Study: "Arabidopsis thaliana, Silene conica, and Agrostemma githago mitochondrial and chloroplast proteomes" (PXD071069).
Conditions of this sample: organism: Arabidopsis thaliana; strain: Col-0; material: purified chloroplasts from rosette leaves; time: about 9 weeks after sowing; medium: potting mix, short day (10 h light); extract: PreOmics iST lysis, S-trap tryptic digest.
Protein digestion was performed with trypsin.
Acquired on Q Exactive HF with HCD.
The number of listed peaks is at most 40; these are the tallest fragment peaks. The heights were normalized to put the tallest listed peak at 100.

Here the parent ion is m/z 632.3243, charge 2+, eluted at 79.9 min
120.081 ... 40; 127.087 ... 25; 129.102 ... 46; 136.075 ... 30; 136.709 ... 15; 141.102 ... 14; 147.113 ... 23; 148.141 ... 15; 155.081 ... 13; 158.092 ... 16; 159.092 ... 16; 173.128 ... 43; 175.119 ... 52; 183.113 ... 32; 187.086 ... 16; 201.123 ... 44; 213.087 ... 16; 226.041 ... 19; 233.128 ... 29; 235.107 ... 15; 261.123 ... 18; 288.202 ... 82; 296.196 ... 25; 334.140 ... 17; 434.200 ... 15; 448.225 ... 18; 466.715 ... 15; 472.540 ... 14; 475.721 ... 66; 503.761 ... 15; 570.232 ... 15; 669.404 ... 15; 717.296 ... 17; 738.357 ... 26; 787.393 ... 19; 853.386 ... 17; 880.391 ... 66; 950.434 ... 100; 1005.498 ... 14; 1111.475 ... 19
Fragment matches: 147.11 y1 +K, 738.36 y6, 853.39 y7 +D, 950.43 y8 +P, 475.72 y8(2+), 201.12 b2 +IS, 129.10 y1-H2O, 466.72 y8-H2O(2+), 183.11 b2-H2O, 296.20 b3-H2O, 173.13 a2, 213.09 int. PD, 235.11 int. FS, 570.23 int. PDGYH, 717.30 int. PDGYHF, 120.08 F immonium, 136.08 Y immonium
Proposed sequence: ISLPDGYHFSK
P(correct): 99%
Alternative assignments: none close
Elemental formula: C59H86N14O17
Calculated mass: 1262.6295 Da
Intensity explained: 51%
Bond coverage: 5 of 10
Precursor neutral mass: 1262.634 Da
Order taken from the database: I1-S2, G6-S10